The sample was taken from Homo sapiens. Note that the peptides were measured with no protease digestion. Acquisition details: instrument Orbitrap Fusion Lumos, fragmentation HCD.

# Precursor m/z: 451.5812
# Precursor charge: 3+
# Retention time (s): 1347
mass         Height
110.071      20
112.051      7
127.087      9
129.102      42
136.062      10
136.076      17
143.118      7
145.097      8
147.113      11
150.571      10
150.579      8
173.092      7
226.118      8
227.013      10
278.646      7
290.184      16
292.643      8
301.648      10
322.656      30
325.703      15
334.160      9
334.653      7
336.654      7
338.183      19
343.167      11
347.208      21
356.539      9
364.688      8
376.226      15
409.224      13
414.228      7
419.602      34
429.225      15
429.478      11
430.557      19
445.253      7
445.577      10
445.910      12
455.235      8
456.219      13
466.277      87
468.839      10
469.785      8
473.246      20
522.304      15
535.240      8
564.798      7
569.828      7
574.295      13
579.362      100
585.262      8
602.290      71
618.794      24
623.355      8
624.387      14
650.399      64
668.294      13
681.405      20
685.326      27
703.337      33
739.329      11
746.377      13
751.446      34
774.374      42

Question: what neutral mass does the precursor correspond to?
Result 1351.722 Da; calc: (m/z − 1.00728) × 3.

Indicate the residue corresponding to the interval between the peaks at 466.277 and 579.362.
Delta = 113.085; match: leucine or isoleucine (L/I) (residue mass 113.084).

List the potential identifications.
QRSTETALYRK
Certainty: secure
Competing matches: none

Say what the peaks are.
579.362 (y4) | 466.277 (y3) | 602.290 (b5) | 650.399 (y5) | 129.102 (y1-H2O) | 774.374 (b7) | 751.446 (y6) | 703.337 (b6) | 685.326 (b6-H2O) | 473.246 (b4) | 136.076 (Imm-Y) | 290.184 (y4 2+) | 376.226 (y6 2+) | 325.703 (y5 2+) | 746.377 (a7) | 574.295 (a5) | 456.219 (b4-NH3) | 445.910 (precursor-NH3 3+) | 343.167 (b6-H2O 2+) | 147.113 (y1) | 445.577 (precursor-H2O 3+) | 301.648 (b5 2+) | 585.262 (b5-NH3) | 455.235 (b4-H2O) | 292.643 (b5-H2O 2+) | 145.097 (int TA-CO) | 445.253 (a4) | 173.092 (int TA)

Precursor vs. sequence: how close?
Since the calculated m/z is 451.5809, the error works out to +0.7 ppm.